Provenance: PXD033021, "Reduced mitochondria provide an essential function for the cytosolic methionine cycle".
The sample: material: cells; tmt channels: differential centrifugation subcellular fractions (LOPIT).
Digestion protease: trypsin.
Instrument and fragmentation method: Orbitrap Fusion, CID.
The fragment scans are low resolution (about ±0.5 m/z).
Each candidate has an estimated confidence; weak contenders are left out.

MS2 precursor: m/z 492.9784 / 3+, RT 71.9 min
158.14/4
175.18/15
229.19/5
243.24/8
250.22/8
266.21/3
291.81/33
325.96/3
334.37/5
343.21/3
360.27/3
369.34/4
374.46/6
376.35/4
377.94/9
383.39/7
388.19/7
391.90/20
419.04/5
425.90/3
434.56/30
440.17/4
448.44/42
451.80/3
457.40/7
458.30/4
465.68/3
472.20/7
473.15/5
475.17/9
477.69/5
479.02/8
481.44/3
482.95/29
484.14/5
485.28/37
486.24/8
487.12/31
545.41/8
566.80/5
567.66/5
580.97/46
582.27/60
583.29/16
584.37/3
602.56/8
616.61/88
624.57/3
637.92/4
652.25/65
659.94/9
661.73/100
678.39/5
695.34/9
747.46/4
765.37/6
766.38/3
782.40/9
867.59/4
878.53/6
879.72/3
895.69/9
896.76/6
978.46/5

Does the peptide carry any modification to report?
Yes, this peptide has a TMT 6/10/11-plex tag on the N-terminus.

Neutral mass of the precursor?
Using (m/z − 1.00728) × 3, the mass is 1475.913 Da.

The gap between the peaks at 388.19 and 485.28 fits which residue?
Observed difference: 97.09. Matching residue: proline (P). Residue mass: 97.05.

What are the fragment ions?
175.18 y1+ | 388.19 y4+ | 485.28 y5+ | 582.27 y6+ | 291.81 y6++ | 978.46 y10+ | 343.21 b1+ | 250.22 b2++ | 895.69 b6+ | 448.44 b6++ | 545.41 b8++ | 580.97 b9++ | 616.61 b10++ | 652.25 b11++ | 391.90 y8++ or b5++ | 695.34 y7+ or b4+ | 782.40 y8+ or b5+ | 487.12 prec-H2O+++ | 486.24 y5+ isotope | 583.29 y6+ isotope | 896.76 b6+ isotope

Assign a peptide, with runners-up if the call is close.
[TMT6plex]-LRPVSLPPAAAR 99%

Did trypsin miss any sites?
There are none.